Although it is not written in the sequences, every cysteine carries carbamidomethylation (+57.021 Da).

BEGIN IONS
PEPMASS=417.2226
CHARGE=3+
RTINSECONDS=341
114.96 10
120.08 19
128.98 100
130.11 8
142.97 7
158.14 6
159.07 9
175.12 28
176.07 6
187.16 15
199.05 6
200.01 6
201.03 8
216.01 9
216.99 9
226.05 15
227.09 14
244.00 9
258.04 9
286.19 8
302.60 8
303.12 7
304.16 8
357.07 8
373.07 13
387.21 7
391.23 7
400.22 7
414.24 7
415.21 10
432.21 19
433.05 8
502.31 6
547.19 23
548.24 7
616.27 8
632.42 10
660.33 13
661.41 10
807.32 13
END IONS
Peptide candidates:
#1 AKDKFLDQER (0.99)
Modifications: none; Formula: C54H88N16O18; Error: -0.2 ppm; Matched intensity: 34%; Source protein: Nuclear speckle splicing regulatory protein 1 (NSRP1, Q9H0G5); Position in protein: 462-471; Observed mass: 1248.646 Da
Fragment assignments: 120.08 immonium F, 175.12 y1, 200.01 b2, 286.19 y2-H2O, 304.16 y2, 414.24 y3-H2O, 415.21 y3-NH3 or a4, 432.21 y3, 433.05 y3 M+1, 547.19 y4, 548.24 y4 M+1, 660.33 y5, 807.32 y6

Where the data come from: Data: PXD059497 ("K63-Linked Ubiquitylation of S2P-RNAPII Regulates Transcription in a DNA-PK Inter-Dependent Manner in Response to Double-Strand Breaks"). Species sampled: Homo sapiens. The sample: strain: U2OS; material: cell lysate immunoprecipitate; treatment: neocarzinostatin; time: 2 h; antibody: control IgG; extract: immunoprecipitation, on-bead digestion. The proteins had been digested by trypsin. Recorded with HCD fragmentation (instrument: Orbitrap Fusion Lumos). Fragment masses are of low resolution, good to about 0.5 m/z.